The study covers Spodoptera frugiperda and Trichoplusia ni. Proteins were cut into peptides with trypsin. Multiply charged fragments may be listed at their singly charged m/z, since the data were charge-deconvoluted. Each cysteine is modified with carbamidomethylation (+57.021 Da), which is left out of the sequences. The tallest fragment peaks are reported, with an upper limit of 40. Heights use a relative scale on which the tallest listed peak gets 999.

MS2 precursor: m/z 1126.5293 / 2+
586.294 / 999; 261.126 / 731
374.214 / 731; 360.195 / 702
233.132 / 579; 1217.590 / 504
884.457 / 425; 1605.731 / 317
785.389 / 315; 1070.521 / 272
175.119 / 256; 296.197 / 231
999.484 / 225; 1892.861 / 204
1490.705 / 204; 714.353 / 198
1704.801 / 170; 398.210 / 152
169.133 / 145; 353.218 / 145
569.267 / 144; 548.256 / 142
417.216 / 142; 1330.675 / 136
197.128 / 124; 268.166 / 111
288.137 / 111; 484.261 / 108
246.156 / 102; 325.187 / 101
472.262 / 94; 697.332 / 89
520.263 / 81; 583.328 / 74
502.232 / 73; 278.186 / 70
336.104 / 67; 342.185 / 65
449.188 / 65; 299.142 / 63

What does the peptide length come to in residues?
It has 20 residues.

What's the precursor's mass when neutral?
Using (m/z − 1.00728) × 2, the mass is 2251.044 Da.

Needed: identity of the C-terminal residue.
Residue: arginine (R).

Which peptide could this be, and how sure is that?
M[+15.9949]LVGMVDCIFADVAQPDQAR, very strong

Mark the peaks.
y1+ 175.119
y2+ 246.156
y3+ 374.214
y5+ 586.294
y6+ 714.353
y7+ 785.389
y8+ 884.457
y9+ 999.484
y10+ 1070.521
y11+ 1217.590
y12+ 1330.675
y13+ 1490.705
y14+ 1605.731
y15+ 1704.801
y17+ 1892.861
b2+ 261.126
b3+ 360.195
b4+ 417.216
b5+ 548.256
y5-NH3+ 569.267
y6-NH3+ 697.332
b2-CH4SO+ 197.128
b3-CH4SO+ 296.197
b3-H2O+ 342.185
b4-CH4SO+ 353.218
b5-CH4SO+ 484.261
b6-CH4SO+ 583.328
a2+ 233.132
a5+ 520.263
internal VGM 288.137

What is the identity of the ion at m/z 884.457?
The ion at m/z 884.457 is y8+, corresponding to the last 8 residues (VAQPDQAR), charge 1+.

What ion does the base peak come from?
Ion y5+ is the peak at m/z 586.294: the last 5 residues (PDQAR), charge 1+.

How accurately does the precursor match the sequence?
Computed m/z 1126.5290, giving +0.2 ppm error.

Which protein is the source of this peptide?
rRNA 2'-O-methyltransferase fibrillarin (LOC118276839, A0A2H1V073, Spodoptera frugiperda), residues 225 to 244; it is shared, with other genes numbering 1.